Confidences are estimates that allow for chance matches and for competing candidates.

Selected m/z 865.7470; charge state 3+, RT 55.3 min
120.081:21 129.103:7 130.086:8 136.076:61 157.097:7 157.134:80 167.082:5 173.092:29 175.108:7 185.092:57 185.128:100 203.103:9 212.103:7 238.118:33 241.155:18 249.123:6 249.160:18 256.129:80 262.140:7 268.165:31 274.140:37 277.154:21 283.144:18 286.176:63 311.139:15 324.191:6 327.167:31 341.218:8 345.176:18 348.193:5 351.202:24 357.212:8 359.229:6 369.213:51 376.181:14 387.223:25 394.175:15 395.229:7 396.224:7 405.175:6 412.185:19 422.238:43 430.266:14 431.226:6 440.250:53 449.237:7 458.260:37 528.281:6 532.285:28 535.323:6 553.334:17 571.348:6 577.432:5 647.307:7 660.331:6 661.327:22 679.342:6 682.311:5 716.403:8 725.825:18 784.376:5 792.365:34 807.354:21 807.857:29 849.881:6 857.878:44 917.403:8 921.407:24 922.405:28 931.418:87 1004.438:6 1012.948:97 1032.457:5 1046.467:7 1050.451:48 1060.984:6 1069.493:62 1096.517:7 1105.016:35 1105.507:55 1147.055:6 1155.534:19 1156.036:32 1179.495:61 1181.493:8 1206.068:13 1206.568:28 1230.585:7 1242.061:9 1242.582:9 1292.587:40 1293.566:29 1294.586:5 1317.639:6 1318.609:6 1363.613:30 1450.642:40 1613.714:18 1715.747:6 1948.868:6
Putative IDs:
#1 LATTALYFTYSALEEEMERNKD | high, 99%
Calculated mass: 2594.2210 Da
Mass error: -0.7 ppm
Intensity explained: 80%
Bonds covered: 19 of 21
From protein: Heme oxygenase 2 (HMOX2, P30519)
Residues: 69-90
Species: Homo sapiens
Neutral mass: 2594.219 Da
Peaks accounted for: y2 = 262.140 | y3 = 376.181 | y4 = 532.285 | y5 = 661.327 | y6 = 792.365 | y7 = 921.407 | y8 = 1050.451 | y9 = 1179.495 | y10 = 1292.587 | y11 = 1363.613 | y11++ = 682.311 | y12 = 1450.642 | y12++ = 725.825 | y13 = 1613.714 | y13++ = 807.354 | y14++ = 857.878 | y15++ = 931.418 | y16++ = 1012.948 | y17++ = 1069.493 | y18++ = 1105.016 | y19++ = 1155.534 | y20++ = 1206.068 | b2 = 185.128 | b3 = 286.176 | b4 = 387.223 | b5 = 458.260 | b6 = 571.348 | y8-H2O = 1032.457 | y15-H2O++ = 922.405 | y16-NH3++ = 1004.438 | y17-NH3++ = 1060.984 | b3-H2O = 268.165 | b4-H2O = 369.213 | b5-H2O = 440.250 | b6-H2O = 553.334 | b7-H2O = 716.403 | a2 = 157.134 | a4 = 359.229 | a5 = 430.266 | internal-AT = 173.092 | internal-TT-CO = 175.108 | internal-TT-H2O = 185.092 | internal-TT = 203.103 | internal-FT = 249.123 | internal-LY-CO = 249.160 | internal-ATT-H2O = 256.129 | internal-ATT = 274.140 | internal-LY = 277.154 | internal-YF-CO = 283.144 | internal-YF = 311.139 | internal-ATTA = 345.176 | internal-ALY = 348.193 | internal-YFT-H2O = 394.175 | internal-YFT = 412.185 | internal-TALY = 449.237 | immonium F = 120.081 | immonium Y = 136.076 | y13++ isotope = 807.857 | y19++ isotope = 1156.036 | y20++ isotope = 1206.568

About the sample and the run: Taxonomy: Homo sapiens. Note that fragmentation was by HCD.